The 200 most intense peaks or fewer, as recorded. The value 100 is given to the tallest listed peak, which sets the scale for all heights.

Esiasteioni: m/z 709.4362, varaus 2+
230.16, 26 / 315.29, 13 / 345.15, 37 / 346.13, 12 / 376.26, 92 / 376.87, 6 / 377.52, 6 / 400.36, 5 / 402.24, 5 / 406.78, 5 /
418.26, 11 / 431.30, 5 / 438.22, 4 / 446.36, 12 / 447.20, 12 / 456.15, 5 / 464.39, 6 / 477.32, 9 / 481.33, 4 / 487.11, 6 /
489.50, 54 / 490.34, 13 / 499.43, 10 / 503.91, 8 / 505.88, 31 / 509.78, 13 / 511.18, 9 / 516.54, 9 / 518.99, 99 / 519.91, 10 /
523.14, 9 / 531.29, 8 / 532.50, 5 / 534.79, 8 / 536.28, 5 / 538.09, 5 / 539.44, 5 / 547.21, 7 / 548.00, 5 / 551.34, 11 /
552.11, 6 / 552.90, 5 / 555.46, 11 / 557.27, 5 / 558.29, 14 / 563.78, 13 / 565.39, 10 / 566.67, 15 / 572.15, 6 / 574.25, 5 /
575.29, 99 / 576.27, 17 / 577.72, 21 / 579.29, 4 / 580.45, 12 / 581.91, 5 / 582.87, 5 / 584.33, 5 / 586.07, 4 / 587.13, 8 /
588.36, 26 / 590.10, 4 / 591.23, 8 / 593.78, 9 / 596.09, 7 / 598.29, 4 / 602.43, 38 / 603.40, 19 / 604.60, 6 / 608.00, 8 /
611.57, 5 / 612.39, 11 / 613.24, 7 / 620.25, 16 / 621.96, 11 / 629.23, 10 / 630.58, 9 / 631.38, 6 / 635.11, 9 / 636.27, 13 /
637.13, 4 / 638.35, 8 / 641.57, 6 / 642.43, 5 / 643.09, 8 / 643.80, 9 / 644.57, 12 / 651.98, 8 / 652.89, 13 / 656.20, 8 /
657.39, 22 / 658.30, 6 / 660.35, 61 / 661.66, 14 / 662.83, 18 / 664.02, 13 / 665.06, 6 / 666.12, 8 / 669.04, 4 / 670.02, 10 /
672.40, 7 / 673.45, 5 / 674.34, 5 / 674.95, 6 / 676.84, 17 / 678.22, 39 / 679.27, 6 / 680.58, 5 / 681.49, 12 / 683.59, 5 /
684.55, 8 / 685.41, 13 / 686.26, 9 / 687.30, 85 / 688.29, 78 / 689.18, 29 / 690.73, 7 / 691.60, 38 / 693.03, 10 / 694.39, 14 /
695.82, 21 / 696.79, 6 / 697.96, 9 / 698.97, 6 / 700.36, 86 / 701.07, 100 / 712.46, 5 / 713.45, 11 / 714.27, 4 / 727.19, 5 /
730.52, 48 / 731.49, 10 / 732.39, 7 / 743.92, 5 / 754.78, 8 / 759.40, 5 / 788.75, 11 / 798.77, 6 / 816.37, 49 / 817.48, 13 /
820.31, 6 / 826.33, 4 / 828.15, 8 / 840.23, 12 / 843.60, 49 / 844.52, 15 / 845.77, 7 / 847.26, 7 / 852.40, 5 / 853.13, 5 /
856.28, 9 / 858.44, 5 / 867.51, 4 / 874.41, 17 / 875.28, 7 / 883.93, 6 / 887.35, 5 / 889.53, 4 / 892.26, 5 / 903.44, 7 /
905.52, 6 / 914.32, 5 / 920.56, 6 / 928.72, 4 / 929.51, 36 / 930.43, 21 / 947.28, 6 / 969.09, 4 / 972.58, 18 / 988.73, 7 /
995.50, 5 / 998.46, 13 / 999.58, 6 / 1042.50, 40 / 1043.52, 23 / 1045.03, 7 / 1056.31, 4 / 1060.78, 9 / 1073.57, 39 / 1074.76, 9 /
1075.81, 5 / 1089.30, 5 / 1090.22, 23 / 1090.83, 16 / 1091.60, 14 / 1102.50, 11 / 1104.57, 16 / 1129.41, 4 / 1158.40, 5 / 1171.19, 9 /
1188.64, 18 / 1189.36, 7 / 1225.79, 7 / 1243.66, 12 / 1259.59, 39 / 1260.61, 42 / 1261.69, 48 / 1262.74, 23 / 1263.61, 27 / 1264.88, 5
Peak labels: 376.26: y1, 489.50: y2, 602.43: y3, 730.52: y4, 843.60: y5, 972.58: y6, 1073.57: y7, 345.15: b1, 446.36: b2, 575.29: b3, 816.37: b5, 929.51: b6, 1042.50: b7, 713.45: y4-NH3, 557.27: b3-H2O, 418.26: a2, 547.21: a3, 700.36: parent-H2O++, 490.34: y2 isotope, 576.27: b3 isotope, 603.40: y3 isotope, 714.27: y4-NH3 isotope, 731.49: y4 isotope, 817.48: b5 isotope, 844.52: y5 isotope, 930.43: b6 isotope, 1043.52: b7 isotope, 1074.76: y7 isotope
Candidate sequences:
  (tmt)-DTEIQLLK(tmt) [0.98]
Mods: a TMT 6/10/11-plex tag on the N-terminus and a TMT 6/10/11-plex tag on K8; Calculated monoisotopic mass: 1416.8594 Da; Precursor error: -1.1 ppm; Explained intensity: 30%; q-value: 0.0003; From protein: Centrosomal protein of 135 kDa (CEP135, Q66GS9); Species: Homo sapiens; Residues the ladder does not order: none

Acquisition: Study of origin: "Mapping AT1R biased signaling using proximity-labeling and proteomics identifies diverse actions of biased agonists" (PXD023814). Taxon: Homo sapiens. Conditions of this sample: material: cells (streptavidin-enriched proximity-labeled proteins); genotype: doxycycline-inducible AT1R-APEX overexpression; extract: biotin-streptavidin enrichment; method: TMT multiplexed labeling, Orbitrap. Protease: trypsin. MS/MS fragmentation: CID. MS2 resolution: low (0.5 m/z tolerance).